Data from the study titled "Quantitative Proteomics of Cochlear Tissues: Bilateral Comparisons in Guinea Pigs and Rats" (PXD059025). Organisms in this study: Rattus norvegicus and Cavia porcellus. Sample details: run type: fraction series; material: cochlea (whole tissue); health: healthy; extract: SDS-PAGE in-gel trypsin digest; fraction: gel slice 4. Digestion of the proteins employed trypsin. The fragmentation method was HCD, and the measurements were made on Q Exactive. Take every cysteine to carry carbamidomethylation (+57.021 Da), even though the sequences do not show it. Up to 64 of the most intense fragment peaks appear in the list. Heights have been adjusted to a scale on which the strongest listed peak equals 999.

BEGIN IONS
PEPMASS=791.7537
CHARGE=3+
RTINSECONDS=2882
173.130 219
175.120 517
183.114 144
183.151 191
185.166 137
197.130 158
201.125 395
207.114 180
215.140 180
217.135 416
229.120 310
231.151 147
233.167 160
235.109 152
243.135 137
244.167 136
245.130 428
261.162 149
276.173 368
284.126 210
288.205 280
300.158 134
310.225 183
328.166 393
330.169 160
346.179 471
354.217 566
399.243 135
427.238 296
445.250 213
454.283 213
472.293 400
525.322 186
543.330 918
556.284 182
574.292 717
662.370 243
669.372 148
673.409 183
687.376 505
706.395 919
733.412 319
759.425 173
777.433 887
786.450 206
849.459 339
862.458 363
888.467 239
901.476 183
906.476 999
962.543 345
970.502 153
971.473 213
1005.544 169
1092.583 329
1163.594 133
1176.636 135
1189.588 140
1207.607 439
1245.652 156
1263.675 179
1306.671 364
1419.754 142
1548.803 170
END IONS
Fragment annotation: no assignments
Proposed peptide: unassigned